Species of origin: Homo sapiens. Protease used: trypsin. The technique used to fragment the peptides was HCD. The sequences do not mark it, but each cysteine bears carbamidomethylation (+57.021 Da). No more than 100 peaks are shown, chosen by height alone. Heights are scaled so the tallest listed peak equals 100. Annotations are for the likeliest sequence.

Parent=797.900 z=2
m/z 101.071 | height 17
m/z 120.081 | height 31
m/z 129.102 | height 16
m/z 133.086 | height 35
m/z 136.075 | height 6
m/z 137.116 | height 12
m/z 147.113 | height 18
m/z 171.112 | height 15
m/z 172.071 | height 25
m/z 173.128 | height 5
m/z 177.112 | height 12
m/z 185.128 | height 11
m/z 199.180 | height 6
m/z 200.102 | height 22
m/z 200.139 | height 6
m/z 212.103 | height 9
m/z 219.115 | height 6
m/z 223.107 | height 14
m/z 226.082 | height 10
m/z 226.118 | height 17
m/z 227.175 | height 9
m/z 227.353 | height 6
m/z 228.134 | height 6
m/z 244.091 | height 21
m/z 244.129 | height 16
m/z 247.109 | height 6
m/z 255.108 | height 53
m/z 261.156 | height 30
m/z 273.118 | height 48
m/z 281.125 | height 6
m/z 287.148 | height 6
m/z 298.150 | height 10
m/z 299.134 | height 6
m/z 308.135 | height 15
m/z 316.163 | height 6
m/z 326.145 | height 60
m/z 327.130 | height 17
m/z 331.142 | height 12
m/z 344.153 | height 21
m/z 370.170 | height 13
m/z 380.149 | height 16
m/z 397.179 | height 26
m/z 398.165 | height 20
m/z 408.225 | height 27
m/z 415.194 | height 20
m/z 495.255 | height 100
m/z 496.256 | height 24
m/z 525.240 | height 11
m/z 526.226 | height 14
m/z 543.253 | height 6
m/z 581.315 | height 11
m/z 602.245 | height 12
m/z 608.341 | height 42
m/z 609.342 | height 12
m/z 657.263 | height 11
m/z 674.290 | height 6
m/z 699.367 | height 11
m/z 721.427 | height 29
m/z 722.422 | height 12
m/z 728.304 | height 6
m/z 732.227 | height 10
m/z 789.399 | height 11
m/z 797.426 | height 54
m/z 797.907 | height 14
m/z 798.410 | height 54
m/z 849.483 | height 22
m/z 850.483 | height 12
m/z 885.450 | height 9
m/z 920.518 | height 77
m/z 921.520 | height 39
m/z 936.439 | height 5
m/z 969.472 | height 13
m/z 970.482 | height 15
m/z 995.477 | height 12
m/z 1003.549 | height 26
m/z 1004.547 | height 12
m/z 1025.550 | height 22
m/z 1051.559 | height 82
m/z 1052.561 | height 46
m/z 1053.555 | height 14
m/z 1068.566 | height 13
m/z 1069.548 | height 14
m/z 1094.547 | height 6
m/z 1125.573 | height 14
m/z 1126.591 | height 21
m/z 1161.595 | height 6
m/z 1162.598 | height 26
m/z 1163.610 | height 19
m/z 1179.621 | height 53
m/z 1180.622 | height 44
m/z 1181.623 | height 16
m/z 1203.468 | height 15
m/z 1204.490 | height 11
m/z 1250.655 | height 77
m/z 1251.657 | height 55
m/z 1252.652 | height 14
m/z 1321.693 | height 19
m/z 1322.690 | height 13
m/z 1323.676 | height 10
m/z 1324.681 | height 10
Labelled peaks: 147.113 (y1); 261.156 (y2); 408.225 (y3); 495.255 (y4); 608.341 (y5); 721.427 (y6); 849.483 (y7); 920.518 (y8); 1051.559 (y9); 1179.621 (y10); 1250.655 (y11); 1321.693 (y12); 172.071 (b2); 273.118 (b3); 344.153 (b4); 415.194 (b5); 543.253 (b6); 674.290 (b7); 129.102 (y1-H2O); 244.129 (y2-NH3); 1162.598 (y10-NH3); 255.108 (b3-H2O); 326.145 (b4-H2O); 327.130 (b4-NH3); 397.179 (b5-H2O); 398.165 (b5-NH3); 525.240 (b6-H2O); 526.226 (b6-NH3); 657.263 (b7-NH3); 728.304 (b8-NH3); 316.163 (a4); 199.180 (int. IL-CO); 200.102 (int. AQ); 227.175 (int. IL); 331.142 (int. AQM); 101.071 (Imm-Q); 120.081 (Imm-F); 496.256 (y4+i); 609.342 (y5+i); 850.483 (y7+i); 921.520 (y8+i); 1052.561 (y9+i); 1053.555 (y9+2i); 1163.610 (y10-NH3+i); 1180.622 (y10+i); 1181.623 (y10+2i); 1251.657 (y11+i); 1252.652 (y11+2i); 1322.690 (y12+i)
Suggested sequence: GNTAAQMAQILSFNK with an M+1 precursor - good, 90%
Molecular formula: C68H112N20O22S; Theoretical neutral mass: 1592.7981 Da; Matched intensity: 67%; Protein: Serpin B6 (SERPINB6, P35237); Position in protein: 47-61; Stretches of unproven order: G1-N2